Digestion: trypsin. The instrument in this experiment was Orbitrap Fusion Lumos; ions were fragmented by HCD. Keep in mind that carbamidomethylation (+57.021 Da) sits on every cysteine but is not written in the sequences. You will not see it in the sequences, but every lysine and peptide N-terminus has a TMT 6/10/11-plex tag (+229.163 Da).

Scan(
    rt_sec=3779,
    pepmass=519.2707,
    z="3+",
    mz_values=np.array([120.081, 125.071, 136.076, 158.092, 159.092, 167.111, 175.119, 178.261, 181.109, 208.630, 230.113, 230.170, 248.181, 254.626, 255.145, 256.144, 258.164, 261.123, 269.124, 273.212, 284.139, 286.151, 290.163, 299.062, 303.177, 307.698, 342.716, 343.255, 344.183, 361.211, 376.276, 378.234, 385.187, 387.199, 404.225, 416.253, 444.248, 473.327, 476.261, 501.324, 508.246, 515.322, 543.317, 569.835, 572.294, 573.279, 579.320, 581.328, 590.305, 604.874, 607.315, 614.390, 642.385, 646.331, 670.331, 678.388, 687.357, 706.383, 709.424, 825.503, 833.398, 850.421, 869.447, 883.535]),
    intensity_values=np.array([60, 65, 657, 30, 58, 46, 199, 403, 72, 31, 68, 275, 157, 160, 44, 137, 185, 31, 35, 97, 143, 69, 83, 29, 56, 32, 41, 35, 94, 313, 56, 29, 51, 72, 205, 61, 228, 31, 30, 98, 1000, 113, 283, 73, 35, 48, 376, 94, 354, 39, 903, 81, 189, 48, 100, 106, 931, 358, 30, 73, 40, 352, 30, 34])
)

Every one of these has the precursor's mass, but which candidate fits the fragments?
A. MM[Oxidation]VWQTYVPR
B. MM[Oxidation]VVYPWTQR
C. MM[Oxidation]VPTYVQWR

B (MM[Oxidation]VVYPWTQR). How many b and y ions does each candidate match? 4 for A, 12 for B and 4 for C.

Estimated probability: 99%
Explained peaks:
136.076 → imm. Y
158.092 → y1-NH3
159.092 → imm. W
175.119 → y1
230.113 → internal-TQ
230.170 → tag ion
256.144 → internal-PW-CO
261.123 → internal-YP
284.139 → internal-PW
286.151 → y2-NH3
303.177 → y2
344.183 → y5²⁺
361.211 → b1
385.187 → internal-PWT
387.199 → y3-NH3
404.225 → y3
444.248 → b2-CH4SO
508.246 → b2
543.317 → b3-CH4SO
572.294 → y4-H2O
573.279 → y4-NH3
579.320 → a3
590.305 → y4
607.315 → b3
642.385 → b4-CH4SO
670.331 → y5-NH3
678.388 → a4
687.357 → y5
706.383 → b4
833.398 → y6-NH3
850.421 → y6
869.447 → b5